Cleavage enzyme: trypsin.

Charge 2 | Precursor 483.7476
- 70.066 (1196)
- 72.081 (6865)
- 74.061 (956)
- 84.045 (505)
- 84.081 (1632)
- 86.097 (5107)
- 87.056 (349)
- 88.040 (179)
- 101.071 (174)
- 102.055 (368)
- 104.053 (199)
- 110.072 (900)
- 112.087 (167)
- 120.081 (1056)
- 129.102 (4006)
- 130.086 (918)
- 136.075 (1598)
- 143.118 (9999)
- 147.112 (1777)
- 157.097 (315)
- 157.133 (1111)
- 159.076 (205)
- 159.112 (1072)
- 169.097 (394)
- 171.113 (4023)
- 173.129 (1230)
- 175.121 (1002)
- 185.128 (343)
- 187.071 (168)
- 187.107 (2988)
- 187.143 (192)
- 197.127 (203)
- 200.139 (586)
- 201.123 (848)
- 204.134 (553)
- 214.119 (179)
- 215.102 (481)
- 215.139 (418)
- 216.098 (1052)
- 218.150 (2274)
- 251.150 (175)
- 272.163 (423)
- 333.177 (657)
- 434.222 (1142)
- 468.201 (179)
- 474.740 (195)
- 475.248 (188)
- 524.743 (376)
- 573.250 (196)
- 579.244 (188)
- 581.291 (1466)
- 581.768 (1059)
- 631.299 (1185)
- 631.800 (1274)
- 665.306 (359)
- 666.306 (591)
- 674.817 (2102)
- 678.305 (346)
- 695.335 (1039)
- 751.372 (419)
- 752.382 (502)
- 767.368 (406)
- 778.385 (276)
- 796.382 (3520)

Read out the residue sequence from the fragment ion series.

Precursor m/z 483.7476, charge 2+, neutral mass 965.481 Da.

y ladder, read from the C-terminal end, beginning with water plus a proton (19.018):
y1 147.112: +128.094 = K
y2 218.150: +71.038 = A
y3 333.177: +115.027 = D
y4 434.222: +101.045 = T
y5 581.291: +147.069 = F
y6 695.335: +114.044 = N
y7 796.382: +101.047 = T
Gap between the last y ion and the whole peptide (MH+): 170.11 = a mass that would fit A + V, or G + L/I

From the N-terminus, the b series, with one proton (1.007) as its origin:
b2 171.113: +170.106 = a mass that would fit A + V, or G + L/I
b3 272.163: +101.050 = T

These steps get as far as {170.106}TNFTDAK, leaving the gaps open.

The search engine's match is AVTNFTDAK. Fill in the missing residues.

170.106 = AV (calculated 170.106)
Peptide mass: 965.482 Da (calculated).

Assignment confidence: almost certain
Assigned peaks: 72.081 [imm(V)]; 74.061 [imm(T)]; 84.081 [imm(K-NH3)]; 87.056 [imm(N)]; 88.040 [imm(D)]; 120.081 [imm(F)]; 129.102 [y1-H2O]; 130.086 [y1-NH3]; 143.118 [a2]; 147.112 [y1]; 159.076 [int DA-CO]; 171.113 [b2]; 187.071 [int DA]; 200.139 [y2-H2O]; 201.123 [y2-NH3]; 216.098 [int TN]; 218.150 [y2]; 272.163 [b3]; 333.177 [y3]; 434.222 [y4]; 474.740 [precursor-H2O++]; 581.291 [y5]; 678.305 [y6-NH3]; 695.335 [y6]; 796.382 [y7]